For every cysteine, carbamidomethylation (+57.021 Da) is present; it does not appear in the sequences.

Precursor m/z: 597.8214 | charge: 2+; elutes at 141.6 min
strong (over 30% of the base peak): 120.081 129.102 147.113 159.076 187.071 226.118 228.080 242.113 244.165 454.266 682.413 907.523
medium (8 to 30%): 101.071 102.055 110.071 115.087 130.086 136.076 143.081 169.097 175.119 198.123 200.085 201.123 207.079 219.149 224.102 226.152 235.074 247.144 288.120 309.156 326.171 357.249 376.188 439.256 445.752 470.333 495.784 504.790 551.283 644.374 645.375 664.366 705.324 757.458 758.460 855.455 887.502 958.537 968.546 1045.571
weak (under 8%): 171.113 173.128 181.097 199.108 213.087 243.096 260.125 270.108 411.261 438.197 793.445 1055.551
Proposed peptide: DATPQPDILPK
Confidence: secure, 99%
Other possibilities: -
Modified residues: none; Elemental formula: C53H87N13O18; Theoretical neutral mass: 1193.6292 Da; Intensity explained: 62%; Taxon: Homo sapiens; Observed mass: 1193.628 Da; Residues the ladder does not order: D1-A2, P4-Q5, P6-D7
Ion assignments: Imm-Q at 101.07, y1-H2O at 129.10, y1-NH3 at 130.09, y1 at 147.11, a2 at 159.08, TP-CO internal at 171.11, TP-H2O internal at 181.10, b2 at 187.07, PQ-CO internal at 198.12, TP internal at 199.11, PD internal at 213.09, PQ internal at 226.12, y2 at 244.17, a3 at 260.13, b3-H2O at 270.11, b3 at 288.12, PDI internal at 326.17, y3 at 357.25, PQPD internal at 438.20, PDIL internal at 439.26, y8-NH3²⁺ at 445.75, y8²⁺ at 454.27, y4 at 470.33, y9-H2O²⁺ at 495.78, y9²⁺ at 504.79, PQPDI internal at 551.28, PQPDIL internal at 664.37, y6 at 682.41, y7-NH3 at 793.45, y8 at 907.52

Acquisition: Sample from Homo sapiens. Conditions of this sample: material: cell line; strain: TYKNUCP. Digest: trypsin. The method of fragmentation was HCD.